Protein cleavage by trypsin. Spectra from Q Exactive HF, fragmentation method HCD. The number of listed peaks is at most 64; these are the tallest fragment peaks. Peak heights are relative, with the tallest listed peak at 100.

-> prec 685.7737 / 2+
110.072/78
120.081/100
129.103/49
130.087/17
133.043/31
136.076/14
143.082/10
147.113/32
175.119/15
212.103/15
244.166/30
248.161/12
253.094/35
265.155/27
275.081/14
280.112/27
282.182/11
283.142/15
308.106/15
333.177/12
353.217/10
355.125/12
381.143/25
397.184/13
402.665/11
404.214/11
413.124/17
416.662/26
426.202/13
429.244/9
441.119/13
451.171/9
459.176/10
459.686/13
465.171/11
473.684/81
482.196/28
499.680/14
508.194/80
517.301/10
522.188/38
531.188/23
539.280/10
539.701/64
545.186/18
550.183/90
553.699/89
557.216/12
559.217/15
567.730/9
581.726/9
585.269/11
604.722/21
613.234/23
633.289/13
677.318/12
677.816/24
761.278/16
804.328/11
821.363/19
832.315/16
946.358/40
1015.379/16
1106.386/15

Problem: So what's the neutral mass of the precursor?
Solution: Using (m/z − 1.00728) × 2, the mass is 1369.533 Da.

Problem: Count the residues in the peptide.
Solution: 11 residues long.

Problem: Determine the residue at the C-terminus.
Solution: Valine, i.e. V.

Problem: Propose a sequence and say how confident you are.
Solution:
1. HDC[Carbamidomethyl]HPNANC[Carbamidomethyl]FV - 99%

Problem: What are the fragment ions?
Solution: 110.07 imm H, 120.08 imm F, 133.04 imm C(cam), 212.10 PN internal, 253.09 b2, 265.16 y2, 275.08 NC[Carbamidomethyl] internal, 280.11 C[Carbamidomethyl]F-CO internal, 283.14 PNA internal, 308.11 C[Carbamidomethyl]F internal, 381.14 b6 2+, 397.18 PNAN internal, 413.12 b3, 416.66 b7 2+, 465.17 b8-NH3 2+, 473.68 b8 2+, 522.19 a4, 545.19 b9-NH3 2+, 550.18 b4, 553.70 b9 2+, 557.22 PNANC[Carbamidomethyl] internal, 761.28 b6, 804.33 y7-NH3, 821.36 y7, 832.32 b7, 946.36 b8, 1106.39 b9

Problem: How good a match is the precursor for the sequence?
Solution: The mass error is +2.7 ppm, as the calculated m/z is 685.7719.

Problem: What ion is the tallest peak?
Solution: m/z: 120.081 | Ion: imm F | Description: the immonium ion of phenylalanine

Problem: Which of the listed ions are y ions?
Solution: y2 and y7.